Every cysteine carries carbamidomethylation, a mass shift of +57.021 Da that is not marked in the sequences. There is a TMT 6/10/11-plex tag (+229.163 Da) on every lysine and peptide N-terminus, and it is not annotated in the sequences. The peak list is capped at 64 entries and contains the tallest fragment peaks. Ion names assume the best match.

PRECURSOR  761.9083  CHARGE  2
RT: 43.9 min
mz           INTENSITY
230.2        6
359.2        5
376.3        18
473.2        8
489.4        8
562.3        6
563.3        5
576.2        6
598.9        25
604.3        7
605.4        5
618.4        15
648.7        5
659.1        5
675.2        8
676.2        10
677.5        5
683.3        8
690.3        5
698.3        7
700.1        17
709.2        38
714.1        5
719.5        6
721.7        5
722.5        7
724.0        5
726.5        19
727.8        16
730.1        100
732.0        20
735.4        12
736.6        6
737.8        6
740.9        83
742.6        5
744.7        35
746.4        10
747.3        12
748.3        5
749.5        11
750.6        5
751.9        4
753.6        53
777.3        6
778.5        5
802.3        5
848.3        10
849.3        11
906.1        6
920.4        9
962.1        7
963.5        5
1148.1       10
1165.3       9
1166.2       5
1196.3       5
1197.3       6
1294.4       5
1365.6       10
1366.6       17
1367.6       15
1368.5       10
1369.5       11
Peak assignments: {"y1": 376.3, "b2": 473.2, "y2": 562.3, "a3": 576.2, "b3": 604.3, "b4": 675.2, "y3": 676.2, "b5": 746.4, "y4": 777.3, "y5": 848.3}
Candidate peptides:
- ENMAATNWK, fairly high, 90%
Formula: C61[13C]8H109N15[15N]2O19S | Calculated monoisotopic mass: 1521.8015 Da | Backbone bonds with an ion: 7 of 8 | Source protein: Transformation/transcription domain-associated protein (TRRAP, Q9Y4A5) | Residues: 1683-1691 | Species: Homo sapiens | Observed mass: 1521.802 Da

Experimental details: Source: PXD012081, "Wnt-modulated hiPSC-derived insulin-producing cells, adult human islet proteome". The sample material stems from Homo sapiens. The sample: run type: fraction series; material: hiPSC-derived pancreatic endocrine cells and adult pancreatic islets (mixed in TMT pool); extract: basic pH reversed-phase peptide fraction. Proteolytic enzyme: trypsin. Instrument: Orbitrap Fusion (fragmentation by CID). Fragment tolerance: 0.5 m/z.